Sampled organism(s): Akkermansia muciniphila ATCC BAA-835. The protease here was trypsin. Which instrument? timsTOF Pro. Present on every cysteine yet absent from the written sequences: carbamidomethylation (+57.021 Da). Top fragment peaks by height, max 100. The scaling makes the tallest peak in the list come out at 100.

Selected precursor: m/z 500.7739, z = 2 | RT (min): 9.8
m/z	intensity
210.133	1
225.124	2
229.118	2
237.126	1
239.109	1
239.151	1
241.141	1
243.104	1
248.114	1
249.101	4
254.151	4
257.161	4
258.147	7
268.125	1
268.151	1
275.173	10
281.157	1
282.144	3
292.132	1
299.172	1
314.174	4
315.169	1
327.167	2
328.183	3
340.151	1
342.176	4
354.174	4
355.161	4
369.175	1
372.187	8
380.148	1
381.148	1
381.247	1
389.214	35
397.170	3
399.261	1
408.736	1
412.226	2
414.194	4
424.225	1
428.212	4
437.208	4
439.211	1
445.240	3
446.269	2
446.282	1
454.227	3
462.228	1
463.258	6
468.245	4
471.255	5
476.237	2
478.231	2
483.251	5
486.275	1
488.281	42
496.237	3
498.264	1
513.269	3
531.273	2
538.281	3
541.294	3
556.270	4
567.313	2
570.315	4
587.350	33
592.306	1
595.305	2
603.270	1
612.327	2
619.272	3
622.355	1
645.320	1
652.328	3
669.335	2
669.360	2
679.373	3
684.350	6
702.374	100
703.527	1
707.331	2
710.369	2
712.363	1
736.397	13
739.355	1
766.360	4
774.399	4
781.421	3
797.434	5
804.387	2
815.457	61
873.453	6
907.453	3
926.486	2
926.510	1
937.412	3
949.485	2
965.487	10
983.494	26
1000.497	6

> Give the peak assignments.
{"y6": 702.374, "y7": 815.457, "y4": 488.281, "y3": 389.214, "y5": 587.350, "y2": 275.173, "y3-NH3": 372.187, "y2-NH3": 258.147, "y8-H2O 2+": 463.258, "y4-NH3": 471.255, "y2-H2O": 257.161, "int VNQ": 342.176, "y5-NH3": 570.315, "b4": 414.194, "int DVVN": 428.212, "b5-NH3": 496.237, "b5": 513.269, "int IDV": 328.183, "b3-NH3": 282.144, "b4-NH3": 397.170, "b6-NH3": 595.305, "b6": 612.327, "int ID": 229.118, "y8-NH3": 926.486, "b3": 299.172, "b3-H2O": 281.157}

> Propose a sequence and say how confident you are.
GQIDVVNQK [confident, 99%]

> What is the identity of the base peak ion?
m/z 702.374 is assigned as y6, that is, the last 6 residues (DVVNQK), charge 1+.